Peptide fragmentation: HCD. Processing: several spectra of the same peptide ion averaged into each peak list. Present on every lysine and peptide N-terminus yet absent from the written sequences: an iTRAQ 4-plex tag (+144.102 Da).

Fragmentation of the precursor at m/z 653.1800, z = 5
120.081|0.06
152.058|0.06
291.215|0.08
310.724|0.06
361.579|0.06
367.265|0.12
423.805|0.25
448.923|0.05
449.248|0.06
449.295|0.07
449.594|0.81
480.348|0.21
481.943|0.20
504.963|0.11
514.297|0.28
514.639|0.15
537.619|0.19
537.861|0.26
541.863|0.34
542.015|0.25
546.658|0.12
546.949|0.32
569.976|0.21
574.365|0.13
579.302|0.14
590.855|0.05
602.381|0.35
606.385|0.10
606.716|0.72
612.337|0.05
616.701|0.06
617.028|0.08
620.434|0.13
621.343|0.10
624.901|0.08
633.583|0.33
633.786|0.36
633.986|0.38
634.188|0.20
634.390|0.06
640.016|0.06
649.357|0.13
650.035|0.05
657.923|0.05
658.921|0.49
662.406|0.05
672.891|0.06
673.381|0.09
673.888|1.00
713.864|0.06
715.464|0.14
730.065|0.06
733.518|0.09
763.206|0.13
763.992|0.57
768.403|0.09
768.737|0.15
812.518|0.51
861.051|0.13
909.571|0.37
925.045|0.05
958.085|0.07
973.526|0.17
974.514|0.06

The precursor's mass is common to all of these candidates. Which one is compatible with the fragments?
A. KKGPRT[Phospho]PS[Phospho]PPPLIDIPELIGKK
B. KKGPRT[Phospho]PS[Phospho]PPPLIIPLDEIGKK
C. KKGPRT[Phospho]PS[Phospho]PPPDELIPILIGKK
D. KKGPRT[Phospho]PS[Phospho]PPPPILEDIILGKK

The answer is D.

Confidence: 99%
Peak identities:
b8-H3PO4++ 673.888
y14+++ 606.716
y11++ 763.992
y12++ 812.518
y9++ 658.921
precursor-H3PO4^5 M+2 633.986
y14++ 909.571
precursor-H3PO4^5 M+1 633.786
y8++ 602.381
b6-H3PO4++ 541.863
precursor-H3PO4^5 633.583
b10+++ 546.949
y7++ 537.861
y12+++ 542.015
y5++ 423.805
y6++ 480.348
precursor-H3PO4^5 M+3 634.188
b13++ 973.526
b16+++ M+1 768.737
b11+++ 579.302
y10++ 715.464
y13++ 861.051
y3 620.434
b13+++ 649.357
y13+++ 574.365
y4++ 367.265
y4 733.518
b16+++ 768.403
y1 291.215
y3++ 310.724
b8-H2O++ 713.864
b15+++ 730.065
b6++ 590.855